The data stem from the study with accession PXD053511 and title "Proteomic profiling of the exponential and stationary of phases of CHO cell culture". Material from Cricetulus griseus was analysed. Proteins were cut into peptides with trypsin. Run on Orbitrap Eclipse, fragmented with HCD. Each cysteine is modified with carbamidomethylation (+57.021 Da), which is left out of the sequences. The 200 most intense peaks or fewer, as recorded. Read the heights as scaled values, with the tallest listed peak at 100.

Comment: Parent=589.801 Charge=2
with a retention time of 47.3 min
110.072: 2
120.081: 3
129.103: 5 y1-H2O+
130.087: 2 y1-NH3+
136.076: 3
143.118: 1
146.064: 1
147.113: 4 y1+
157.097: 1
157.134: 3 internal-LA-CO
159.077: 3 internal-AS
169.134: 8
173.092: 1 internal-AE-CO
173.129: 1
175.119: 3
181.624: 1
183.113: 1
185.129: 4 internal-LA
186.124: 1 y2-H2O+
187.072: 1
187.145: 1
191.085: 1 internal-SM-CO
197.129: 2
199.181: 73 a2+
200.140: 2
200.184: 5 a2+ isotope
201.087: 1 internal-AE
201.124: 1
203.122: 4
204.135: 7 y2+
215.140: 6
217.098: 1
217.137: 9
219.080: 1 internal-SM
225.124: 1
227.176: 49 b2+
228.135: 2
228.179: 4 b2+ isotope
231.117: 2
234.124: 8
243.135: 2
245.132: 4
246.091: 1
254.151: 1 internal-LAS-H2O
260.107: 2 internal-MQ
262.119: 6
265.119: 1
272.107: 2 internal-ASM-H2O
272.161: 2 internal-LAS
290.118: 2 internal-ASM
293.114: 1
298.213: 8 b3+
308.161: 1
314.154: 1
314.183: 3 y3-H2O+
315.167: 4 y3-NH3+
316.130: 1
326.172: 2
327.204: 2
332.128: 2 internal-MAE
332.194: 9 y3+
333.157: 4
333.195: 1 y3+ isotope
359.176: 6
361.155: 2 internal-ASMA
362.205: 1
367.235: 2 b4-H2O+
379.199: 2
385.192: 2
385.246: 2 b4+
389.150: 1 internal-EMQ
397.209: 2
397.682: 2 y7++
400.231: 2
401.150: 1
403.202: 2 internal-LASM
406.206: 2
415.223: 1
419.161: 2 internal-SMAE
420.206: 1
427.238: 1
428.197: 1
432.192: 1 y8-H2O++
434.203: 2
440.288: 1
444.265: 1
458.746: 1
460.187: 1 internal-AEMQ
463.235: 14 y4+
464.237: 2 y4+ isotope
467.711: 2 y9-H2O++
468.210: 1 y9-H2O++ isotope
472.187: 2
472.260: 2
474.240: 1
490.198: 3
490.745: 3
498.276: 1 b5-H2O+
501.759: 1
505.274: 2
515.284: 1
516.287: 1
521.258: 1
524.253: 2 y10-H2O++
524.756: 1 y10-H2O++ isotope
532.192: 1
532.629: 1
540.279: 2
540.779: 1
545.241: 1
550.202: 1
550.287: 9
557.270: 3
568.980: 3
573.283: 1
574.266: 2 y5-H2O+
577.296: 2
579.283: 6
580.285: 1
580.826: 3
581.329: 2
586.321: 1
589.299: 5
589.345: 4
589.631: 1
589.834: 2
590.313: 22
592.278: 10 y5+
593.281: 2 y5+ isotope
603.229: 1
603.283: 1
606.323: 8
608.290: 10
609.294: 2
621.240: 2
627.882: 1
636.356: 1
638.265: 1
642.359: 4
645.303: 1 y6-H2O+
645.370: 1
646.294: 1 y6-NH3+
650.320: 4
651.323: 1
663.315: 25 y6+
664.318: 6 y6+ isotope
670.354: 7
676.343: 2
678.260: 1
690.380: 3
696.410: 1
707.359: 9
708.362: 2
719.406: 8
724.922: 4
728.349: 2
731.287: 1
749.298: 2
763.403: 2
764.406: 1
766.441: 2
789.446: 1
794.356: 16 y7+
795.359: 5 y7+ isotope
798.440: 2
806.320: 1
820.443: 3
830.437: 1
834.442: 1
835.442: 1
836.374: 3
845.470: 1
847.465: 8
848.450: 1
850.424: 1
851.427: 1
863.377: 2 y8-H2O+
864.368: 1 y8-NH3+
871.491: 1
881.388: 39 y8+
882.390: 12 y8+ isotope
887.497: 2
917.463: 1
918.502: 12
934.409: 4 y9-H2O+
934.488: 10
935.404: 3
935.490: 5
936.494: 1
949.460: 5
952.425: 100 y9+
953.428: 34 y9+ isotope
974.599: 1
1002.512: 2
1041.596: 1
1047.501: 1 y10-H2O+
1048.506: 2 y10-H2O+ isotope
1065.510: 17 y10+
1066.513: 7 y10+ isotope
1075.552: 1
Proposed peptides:
1. ILASMAEMQGK	near certain, 99%
Calculated monoisotopic mass: 1177.5835 Da | Backbone bonds with an ion: 10 of 10 | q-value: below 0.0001 | From protein: Protein unc-84-like B (Sun2, G3I2J5) | Position in protein: 505-515 | Observed mass: 1177.587 Da | Order not shown by the fragments: none